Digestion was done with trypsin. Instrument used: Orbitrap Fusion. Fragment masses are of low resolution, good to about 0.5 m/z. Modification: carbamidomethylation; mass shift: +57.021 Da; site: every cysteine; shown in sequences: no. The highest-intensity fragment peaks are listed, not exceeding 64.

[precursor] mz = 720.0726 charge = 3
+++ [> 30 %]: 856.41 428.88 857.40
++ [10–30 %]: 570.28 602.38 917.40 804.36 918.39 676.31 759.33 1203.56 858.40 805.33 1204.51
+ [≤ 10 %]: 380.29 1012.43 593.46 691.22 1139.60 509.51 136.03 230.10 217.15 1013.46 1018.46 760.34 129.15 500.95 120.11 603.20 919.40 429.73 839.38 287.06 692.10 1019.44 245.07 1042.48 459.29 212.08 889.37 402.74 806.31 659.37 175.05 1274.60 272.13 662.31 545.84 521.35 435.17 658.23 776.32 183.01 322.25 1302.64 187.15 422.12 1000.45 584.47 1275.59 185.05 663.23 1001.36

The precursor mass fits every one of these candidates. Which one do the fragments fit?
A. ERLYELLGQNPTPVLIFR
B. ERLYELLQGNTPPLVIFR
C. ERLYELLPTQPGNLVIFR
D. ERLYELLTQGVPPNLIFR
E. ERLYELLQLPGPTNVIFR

Choose D, ERLYELLTQGVPPNLIFR. The counts of b and y ions that match are 10 for A, 10 for B, 9 for C, 21 for D and 11 for E.

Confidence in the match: 0.99
Peak identities:
immonium F: 120.11
immonium Y: 136.03
y1: 175.05
y6^2+: 380.29
b6^2+: 402.74
y7^2+: 428.88
y3: 435.17
b7^2+: 459.29
b10-H2O^2+: 593.46
b10^2+: 602.38
y5: 662.31
b5: 691.22
b5 isotope: 692.10
y6: 759.33
y6 isotope: 760.34
a6: 776.32
b6: 804.36
y7-NH3: 839.38
y7: 856.41
y7 isotope: 857.40
b7: 917.40
b8-H2O: 1000.45
y9: 1012.43
y9 isotope: 1013.46
b8: 1018.46
b8 isotope: 1019.44
b10: 1203.56
b10 isotope: 1204.51
b11: 1302.64